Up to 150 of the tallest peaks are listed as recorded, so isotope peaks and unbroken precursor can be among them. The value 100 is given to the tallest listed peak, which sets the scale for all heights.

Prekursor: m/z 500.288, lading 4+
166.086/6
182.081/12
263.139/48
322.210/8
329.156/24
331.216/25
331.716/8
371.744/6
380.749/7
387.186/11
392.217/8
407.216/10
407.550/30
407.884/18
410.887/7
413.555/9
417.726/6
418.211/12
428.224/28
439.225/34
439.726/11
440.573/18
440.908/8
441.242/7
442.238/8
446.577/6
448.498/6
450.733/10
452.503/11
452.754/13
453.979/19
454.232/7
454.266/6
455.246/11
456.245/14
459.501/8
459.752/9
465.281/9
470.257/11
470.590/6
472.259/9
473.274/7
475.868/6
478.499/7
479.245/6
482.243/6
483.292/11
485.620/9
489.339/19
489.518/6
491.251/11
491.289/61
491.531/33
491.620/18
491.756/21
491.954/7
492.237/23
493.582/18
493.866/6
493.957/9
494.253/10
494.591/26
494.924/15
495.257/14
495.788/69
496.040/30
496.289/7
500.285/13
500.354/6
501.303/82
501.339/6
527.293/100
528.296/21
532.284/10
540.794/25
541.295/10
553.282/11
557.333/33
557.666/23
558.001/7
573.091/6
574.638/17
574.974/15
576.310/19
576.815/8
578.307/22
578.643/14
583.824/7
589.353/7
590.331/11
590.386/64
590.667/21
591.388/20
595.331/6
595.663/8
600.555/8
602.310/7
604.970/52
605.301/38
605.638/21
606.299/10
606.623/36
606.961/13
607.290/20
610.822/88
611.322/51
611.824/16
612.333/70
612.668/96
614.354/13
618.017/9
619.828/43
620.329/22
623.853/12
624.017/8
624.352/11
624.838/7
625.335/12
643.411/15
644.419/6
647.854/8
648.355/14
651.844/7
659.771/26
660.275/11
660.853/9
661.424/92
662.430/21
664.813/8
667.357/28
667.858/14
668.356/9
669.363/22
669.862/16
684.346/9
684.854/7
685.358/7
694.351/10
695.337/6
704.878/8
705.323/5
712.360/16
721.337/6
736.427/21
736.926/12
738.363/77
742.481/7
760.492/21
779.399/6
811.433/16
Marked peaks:
489.34  y4
590.39  y5 +T
661.42  y6 +A
331.22  y6^2
760.49  y7 +V
380.75  y7^2
623.85  y12^2
736.43  y14^2 +PK
491.29  y14^3
557.33  y16^3 +VV
329.16  b3 +RGD
428.22  b4 +V
527.29  b5 +V
540.79  b10^2
576.31  b11^2 +A
619.83  b12^2 +S
413.56  b12^3
669.36  b13^2 +V
446.58  b13^3
704.88  b14^2 +A
470.26  b14^3
618.02  b18^3
643.41  y6-H2O
322.21  y6-H2O^2
742.48  y7-H2O
371.74  y7-H2O^2
532.28  b10-NH3^2
610.82  b12-H2O^2
660.85  b13-NH3^2
495.79  precursor-H2O^4
500.29  precursor^4
625.34  int. PKDVNA
331.72  y6^2 isotope
470.59  b14^3 isotope
491.62  y14^3 isotope
491.95  y14^3 2nd isotope
496.04  precursor-H2O^4 isotope
496.29  precursor-H2O^4 2nd isotope
528.30  b5 isotope
541.30  b10^2 isotope
557.67  y16^3 isotope
558.00  y16^3 2nd isotope
576.82  b11^2 isotope
591.39  y5 isotope
611.32  b12-H2O^2 isotope
611.82  b12-H2O^2 2nd isotope
620.33  b12^2 isotope
624.35  y12^2 isotope
644.42  y6-H2O isotope
662.43  y6 isotope
669.86  b13^2 isotope
736.93  y14^2 isotope
Candidate: RGDVVPKDVNASVATIKTK
Conf.: 0.99
Explained intensity: 44% | Backbone bonds with an ion: 11 of 18 | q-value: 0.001 | Cleavage: one end was not made by the enzyme

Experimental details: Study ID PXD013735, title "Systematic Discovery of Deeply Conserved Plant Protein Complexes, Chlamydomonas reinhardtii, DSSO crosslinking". Source organism: Chlamydomonas reinhardtii. Conditions of this sample: run type: fraction series; strain: UTEX 90; material: whole-cell native extract; treatment: DSSO crosslinking (0.5 mM, 1 hour); extract: size exclusion chromatography fraction of native extract; fraction: SEC fraction 19. Protease: chymotrypsin. Note that the data were acquired on Orbitrap Fusion Lumos with CID fragmentation.